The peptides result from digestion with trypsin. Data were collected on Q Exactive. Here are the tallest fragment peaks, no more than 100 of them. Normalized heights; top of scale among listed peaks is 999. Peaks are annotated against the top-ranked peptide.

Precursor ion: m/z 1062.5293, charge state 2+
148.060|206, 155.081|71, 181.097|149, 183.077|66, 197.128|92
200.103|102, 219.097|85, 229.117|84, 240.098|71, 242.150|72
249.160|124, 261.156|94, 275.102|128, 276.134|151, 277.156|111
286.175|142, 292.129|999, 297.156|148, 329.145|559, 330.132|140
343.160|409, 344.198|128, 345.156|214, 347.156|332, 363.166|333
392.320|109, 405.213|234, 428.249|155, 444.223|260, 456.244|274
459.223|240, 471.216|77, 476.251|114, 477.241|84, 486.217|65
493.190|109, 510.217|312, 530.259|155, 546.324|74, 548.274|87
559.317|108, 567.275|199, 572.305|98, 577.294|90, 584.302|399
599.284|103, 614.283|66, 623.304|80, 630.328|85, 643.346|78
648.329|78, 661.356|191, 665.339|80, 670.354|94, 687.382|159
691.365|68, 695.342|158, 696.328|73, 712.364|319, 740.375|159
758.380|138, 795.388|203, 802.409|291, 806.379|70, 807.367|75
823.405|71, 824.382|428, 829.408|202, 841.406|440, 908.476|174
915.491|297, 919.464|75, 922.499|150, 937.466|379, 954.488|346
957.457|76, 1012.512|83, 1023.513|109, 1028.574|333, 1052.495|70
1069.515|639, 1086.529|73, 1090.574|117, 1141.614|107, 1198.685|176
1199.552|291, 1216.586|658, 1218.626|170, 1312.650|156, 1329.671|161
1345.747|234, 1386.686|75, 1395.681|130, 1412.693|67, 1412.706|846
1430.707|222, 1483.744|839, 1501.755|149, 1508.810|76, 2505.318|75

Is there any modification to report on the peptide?
No modification to report.

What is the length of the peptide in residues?
It contains 18 residues.

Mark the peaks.
292.129 internal-YQ; 1412.706 b12-H2O; 1483.744 b13-H2O; 1216.586 b10; 1069.515 b9; 329.145 y3-H2O; 841.406 b7; 824.382 b7-NH3; 343.160 b3; 584.302 b5; 937.466 b8-NH3; 954.488 b8; 363.166 internal-YQA; 347.156 y3; 712.364 b6; 510.217 y4; 1199.552 b10-NH3; 456.244 b4; 405.213 internal-LYQ; 1430.707 b12; 148.060 y1; 795.388 y7; 567.275 b5-NH3; 908.476 y8; 1329.671 b11; 695.342 b6-NH3; 1312.650 b11-NH3; 428.249 a4; 1501.755 b13; 286.175 internal-LTA; 330.132 y3-NH3; 1395.681 y12-NH3; 249.160 internal-LY-CO; 476.251 internal-ALYQ; 277.156 internal-LY; 493.190 y4-NH3; 200.103 internal-QA; 219.097 y2; 229.117 b2; 623.304 y5; 242.150 internal-LQ; 1052.495 b9-NH3; 1412.693 y12; 486.217 internal-QEID

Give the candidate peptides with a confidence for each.
LDNLQQEIDFLTALYQAE
Posterior probability: 0.99
Not ruled out: none